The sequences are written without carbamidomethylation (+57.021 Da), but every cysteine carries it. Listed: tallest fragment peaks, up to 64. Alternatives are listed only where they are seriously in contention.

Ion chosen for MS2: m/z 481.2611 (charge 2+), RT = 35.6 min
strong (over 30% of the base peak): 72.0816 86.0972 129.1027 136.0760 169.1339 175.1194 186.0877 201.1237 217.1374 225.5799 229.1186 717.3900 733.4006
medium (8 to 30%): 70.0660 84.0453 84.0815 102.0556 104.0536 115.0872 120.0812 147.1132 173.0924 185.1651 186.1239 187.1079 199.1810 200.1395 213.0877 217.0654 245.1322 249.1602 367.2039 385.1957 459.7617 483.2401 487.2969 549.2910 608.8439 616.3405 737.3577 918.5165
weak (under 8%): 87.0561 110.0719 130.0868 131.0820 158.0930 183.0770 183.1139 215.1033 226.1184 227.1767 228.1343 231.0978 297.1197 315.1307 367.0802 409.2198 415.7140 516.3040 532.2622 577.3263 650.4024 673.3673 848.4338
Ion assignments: E-18 immonium at 84.0453; L/I immonium at 86.0972; E immonium at 102.0556; M immonium at 104.0536; y1-17 at 158.0930; y1 at 175.1194; a2 at 217.1374; b2 at 245.1322; y7-18^2 at 415.7140; y4 at 487.2969; y5 at 616.3405; y6 at 717.3900; y7 at 848.4338
Best hit: LMTEAQIR
Estimated confidence: 99%
Mods: none; Elemental formula: C40H72N12O13S; Calculated mass: 960.5063 Da; Precursor error: +1.4 ppm; Cleavages seen: 5 of 7; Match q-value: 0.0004; Order taken from the database: A5-I7

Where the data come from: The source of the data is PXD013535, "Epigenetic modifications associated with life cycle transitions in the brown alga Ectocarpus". Source organism: Ectocarpus siliculosus. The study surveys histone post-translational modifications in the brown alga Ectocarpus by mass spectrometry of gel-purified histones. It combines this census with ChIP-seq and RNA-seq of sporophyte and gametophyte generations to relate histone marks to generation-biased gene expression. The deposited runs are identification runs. Experimental condition: strain: Ec32; material: histones from isolated nuclei; extract: acid-extracted histones, SDS-PAGE gel band, protease digest. Protease used: trypsin. Note that the data were acquired on Q Exactive HF-X with HCD fragmentation.